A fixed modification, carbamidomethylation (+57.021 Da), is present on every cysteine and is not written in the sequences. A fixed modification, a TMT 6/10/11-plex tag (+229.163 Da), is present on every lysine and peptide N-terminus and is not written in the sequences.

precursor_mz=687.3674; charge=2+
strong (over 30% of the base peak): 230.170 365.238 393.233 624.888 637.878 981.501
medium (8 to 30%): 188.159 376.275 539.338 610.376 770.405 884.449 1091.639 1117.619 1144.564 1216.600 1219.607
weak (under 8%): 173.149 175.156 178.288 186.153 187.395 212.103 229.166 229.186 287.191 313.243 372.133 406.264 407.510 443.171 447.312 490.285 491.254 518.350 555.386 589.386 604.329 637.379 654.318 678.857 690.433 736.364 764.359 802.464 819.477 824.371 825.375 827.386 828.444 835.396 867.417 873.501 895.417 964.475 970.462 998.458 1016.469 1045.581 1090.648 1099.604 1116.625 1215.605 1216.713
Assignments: {"y1": 376.275, "y2": 539.338, "y3": 610.376, "y4": 770.405, "y5": 884.449, "y6": 981.501, "y6(2+)": 491.254, "b1": 393.233, "b2": 490.285, "b3": 604.329, "b4": 764.359, "b5": 835.396, "b6": 998.458, "y5-NH3": 867.417, "y6-NH3": 964.475, "a1": 365.238, "a4": 736.364, "a6": 970.462, "precursor-NH3(2+)": 678.857, "int PNC": 372.133, "int PNCA": 443.171, "cleaved tag": 230.170}
Candidates, best first:
1. YPNCAYK, probability 99%
Chemical formula: C57[13C]8H98N12[15N]2O16S
Monoisotopic mass: 1372.7215 Da
Cleavages seen: 6 of 6
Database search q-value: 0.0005
Protein match: Ribonuclease pancreatic (RNASE1, P61823)
Species: Bos taurus

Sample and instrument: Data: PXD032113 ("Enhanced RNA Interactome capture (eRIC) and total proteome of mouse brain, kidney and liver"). The sample was taken from Mus musculus. Experimental condition: strain: C57BL/6J; genotype: wild type. Digest: trypsin. Spectra were acquired on Orbitrap Fusion Lumos.